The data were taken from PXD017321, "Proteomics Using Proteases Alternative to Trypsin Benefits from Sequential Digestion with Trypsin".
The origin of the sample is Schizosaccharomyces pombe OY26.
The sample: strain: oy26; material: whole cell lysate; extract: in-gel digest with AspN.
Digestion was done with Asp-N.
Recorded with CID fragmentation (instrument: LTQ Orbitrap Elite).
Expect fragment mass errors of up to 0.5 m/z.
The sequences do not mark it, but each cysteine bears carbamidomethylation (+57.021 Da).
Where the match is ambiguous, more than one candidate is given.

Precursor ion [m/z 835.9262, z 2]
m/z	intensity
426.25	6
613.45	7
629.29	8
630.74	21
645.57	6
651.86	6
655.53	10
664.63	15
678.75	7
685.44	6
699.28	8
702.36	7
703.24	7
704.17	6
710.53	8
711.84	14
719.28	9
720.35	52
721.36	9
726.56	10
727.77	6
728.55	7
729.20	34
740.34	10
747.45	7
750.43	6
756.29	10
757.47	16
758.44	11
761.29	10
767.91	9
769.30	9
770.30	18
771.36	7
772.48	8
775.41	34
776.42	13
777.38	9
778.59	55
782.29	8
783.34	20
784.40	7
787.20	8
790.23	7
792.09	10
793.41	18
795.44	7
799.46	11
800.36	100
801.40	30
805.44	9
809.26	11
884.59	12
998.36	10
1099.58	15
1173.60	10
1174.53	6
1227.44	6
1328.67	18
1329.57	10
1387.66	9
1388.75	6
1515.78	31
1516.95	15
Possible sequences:
- DVKTQTNNASNTLKH [almost certain]
Mods: none | Molecular formula: C68H115N23O26 | Explained intensity: 28% | Protein match: Zinc finger chaperone zpr1 (zpr1, O13724) | Position in protein: 226-240 | Observed mass: 1669.838 Da
Identified fragments:
699.28  y6
884.59  y8
1099.58  y10
1328.67  y12
729.20  y13²⁺
778.59  y14²⁺
1173.60  b11
1387.66  b13
1515.78  b14
426.25  b4-H2O
770.30  y7 or b7-NH3
1174.53  b11 M+1
1329.57  y12 M+1
1388.75  b13 M+1
1516.95  b14 M+1